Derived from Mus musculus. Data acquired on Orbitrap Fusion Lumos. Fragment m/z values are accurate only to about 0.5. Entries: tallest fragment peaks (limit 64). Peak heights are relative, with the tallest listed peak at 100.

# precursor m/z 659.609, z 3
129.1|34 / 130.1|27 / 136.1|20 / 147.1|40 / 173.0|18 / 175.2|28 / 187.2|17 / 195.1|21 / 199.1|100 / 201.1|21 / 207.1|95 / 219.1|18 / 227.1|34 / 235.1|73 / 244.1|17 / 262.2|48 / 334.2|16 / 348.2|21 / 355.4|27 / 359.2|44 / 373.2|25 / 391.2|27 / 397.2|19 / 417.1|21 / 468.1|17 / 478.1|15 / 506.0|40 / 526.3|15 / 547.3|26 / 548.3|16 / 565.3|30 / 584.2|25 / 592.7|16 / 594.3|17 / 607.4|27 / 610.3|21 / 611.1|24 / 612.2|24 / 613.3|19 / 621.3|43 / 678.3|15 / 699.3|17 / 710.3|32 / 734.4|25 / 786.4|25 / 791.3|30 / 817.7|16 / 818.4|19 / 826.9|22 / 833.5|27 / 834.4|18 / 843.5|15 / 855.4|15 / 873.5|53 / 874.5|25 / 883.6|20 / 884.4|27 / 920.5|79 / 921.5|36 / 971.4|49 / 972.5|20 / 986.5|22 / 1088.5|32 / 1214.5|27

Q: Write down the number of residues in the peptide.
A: Peptide length = 18 residues.

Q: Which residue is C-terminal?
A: Lysine, symbol K.

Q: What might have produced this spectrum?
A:
#1 ILEGDHGS(ph)PAGEIDDEDK (very strong)

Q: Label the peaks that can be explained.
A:
ion	m/z
y1 +K	147.1
y2 +D	262.2
y3 +E	391.2
y4 +D	506.0
y5 +D	621.3
y6 +I	734.4
y8 +GE	920.5
y10 +PA	1088.5
b2 +IL	227.1
b9	986.5
y1-H2O	129.1
y2-H2O	244.1
y3-H2O	373.2
y12-H3PO4	1214.5
y16-H3PO4(2+)	826.9
y17-H3PO4(2+)	883.6
b8-H3PO4	791.3
a2	199.1
y8 isotope	921.5

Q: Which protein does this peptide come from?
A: Pericentriolar material 1 protein (Pcm1, Q9R0L6), residues 1722 to 1739.